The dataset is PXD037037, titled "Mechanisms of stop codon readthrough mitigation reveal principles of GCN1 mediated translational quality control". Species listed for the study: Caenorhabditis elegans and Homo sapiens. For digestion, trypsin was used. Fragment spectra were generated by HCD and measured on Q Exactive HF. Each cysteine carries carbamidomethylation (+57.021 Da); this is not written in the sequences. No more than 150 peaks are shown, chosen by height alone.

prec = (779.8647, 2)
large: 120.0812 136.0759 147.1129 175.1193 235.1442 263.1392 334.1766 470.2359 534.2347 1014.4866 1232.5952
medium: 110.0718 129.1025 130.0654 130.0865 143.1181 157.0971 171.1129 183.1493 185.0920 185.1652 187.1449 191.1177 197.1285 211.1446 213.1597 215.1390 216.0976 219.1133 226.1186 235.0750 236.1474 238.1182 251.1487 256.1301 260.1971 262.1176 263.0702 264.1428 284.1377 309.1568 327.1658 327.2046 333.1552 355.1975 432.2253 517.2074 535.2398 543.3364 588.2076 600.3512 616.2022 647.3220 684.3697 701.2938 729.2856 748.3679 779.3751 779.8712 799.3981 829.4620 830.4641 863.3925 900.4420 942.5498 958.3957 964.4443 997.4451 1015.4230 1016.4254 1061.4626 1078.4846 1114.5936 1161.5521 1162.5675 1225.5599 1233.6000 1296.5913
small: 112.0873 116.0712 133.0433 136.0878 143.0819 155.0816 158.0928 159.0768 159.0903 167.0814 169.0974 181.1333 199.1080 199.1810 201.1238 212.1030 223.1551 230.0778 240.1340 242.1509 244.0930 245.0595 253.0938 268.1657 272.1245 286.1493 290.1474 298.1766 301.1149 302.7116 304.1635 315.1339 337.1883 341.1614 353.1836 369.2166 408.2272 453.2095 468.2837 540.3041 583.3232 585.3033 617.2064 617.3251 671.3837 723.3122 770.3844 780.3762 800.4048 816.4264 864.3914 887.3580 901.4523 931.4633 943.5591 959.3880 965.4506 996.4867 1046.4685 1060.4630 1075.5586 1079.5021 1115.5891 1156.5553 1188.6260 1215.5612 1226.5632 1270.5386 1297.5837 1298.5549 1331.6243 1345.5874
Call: YVAFNTDTIPM(+15.99)DR (near certain)
Formula: C68H103N17O23S
Error: +1.0 ppm
Explained intensity: 58%
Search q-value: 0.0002
Protein's organism: Caenorhabditis elegans
Fragment assignments:
  175.1193 y1
  290.1474 y2
  534.2347 y4
  647.3220 y5
  748.3679 y6
  863.3925 y7
  964.4443 y8
  1078.4846 y9
  1225.5599 y10
  1296.5913 y11
  263.1392 b2
  334.1766 b3
  158.0928 y1-NH3
  470.2359 y4-CH4SO
  517.2074 y4-NH3
  583.3232 y5-CH4SO
  684.3697 y6-CH4SO
  799.3981 y7-CH4SO
  900.4420 y8-CH4SO
  1014.4866 y9-CH4SO
  1061.4626 y9-NH3
  1161.5521 y10-CH4SO
  1232.5952 y11-CH4SO
  235.1442 a2
  143.1181 internal VA-CO
  171.1129 internal VA
  183.1493 internal IP-CO
  187.1449 internal TI-CO
  191.1177 internal AF-CO
  197.1285 internal TI-H2O
  211.1446 internal IP
  215.1390 internal TI
  216.0976 internal NT
  219.1133 internal AF
  235.0750 internal M(+15.99)D-CO
  262.1176 internal FN
  263.0702 internal M(+15.99)D
  333.1552 internal AFN
  432.2253 internal VAFN
  112.0873 R-NH3 immonium
  120.0812 F immonium
  136.0759 Y immonium
  236.1474 a2 isotope
  264.1428 b2 isotope
  535.2398 y4 isotope
  800.4048 y7-CH4SO isotope
  864.3914 y7 isotope
  901.4523 y8-CH4SO isotope
  965.4506 y8 isotope
  1226.5632 y10 isotope
  1233.6000 y11-CH4SO isotope
  1297.5837 y11 isotope